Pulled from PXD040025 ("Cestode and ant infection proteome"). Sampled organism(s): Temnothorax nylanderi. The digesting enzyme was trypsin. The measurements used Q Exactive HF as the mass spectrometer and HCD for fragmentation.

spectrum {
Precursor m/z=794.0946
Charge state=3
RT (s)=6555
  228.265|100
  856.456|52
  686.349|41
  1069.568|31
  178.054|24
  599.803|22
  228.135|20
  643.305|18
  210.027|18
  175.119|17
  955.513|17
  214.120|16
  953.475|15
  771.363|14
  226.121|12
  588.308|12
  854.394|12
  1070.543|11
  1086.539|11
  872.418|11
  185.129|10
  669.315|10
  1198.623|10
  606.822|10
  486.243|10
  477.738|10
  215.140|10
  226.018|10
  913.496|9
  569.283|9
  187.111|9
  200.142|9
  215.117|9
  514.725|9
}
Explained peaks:
175.119 → y1
200.142 → int. NL-CO
214.120 → a2
228.135 → int. NL
643.305 → b6
669.315 → y6-NH3
686.349 → y6
771.363 → b7
854.394 → b8-H2O
856.456 → y8
872.418 → b8
953.475 → b9-H2O
955.513 → y9
1069.568 → y10
1198.623 → b11
Assignment: (cam)-SPSSNLQTVNILNVGLPELGDR [30%] or something else [70%]
Precursor neutral mass: 2379.262 Da